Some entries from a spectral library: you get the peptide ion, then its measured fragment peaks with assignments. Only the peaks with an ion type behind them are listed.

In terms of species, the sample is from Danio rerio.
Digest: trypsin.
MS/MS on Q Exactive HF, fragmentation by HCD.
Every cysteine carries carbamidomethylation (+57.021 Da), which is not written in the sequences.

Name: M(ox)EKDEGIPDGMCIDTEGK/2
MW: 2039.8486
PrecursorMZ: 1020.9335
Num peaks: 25
129.102 13 y1-H2O
147.113 5 y1
204.135 11 y2
249.090 6 a2
405.182 6 b3
415.181 6 internal-DEGI
434.227 12 y4
520.208 10 b4
549.251 16 y5
649.246 10 b5
706.272 6 b6
755.356 13 b7-CH4SO
801.345 7 b7-H2O
819.354 40 b7
822.362 11 y7
882.903 6 y16^2
988.932 14 p-CH4SO^2
1010.428 22 y9
1011.925 6 p-H2O^2
1012.426 9 p-NH3^2
1204.487 7 y11-H2O
1205.475 7 y11-NH3
1222.510 100 y11
1392.618 14 y13
1636.674 8 y15
Estimated probability: 99%

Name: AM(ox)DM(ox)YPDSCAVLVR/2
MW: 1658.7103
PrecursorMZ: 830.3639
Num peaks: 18
175.119 15 y1
219.080 7 b2
274.188 5 y2
334.107 13 b3
387.273 12 y3
417.147 5 b4-CH4SO
481.140 14 b4
508.767 3 y9^2
580.204 7 b5-CH4SO
616.209 12 a5
644.206 8 b5
717.406 4 y6
798.360 9 p-CH4SO^2
804.445 15 y7
919.459 4 y8
1016.521 100 y9
1179.584 18 y10
1441.642 10 y12
Estimated probability: 99%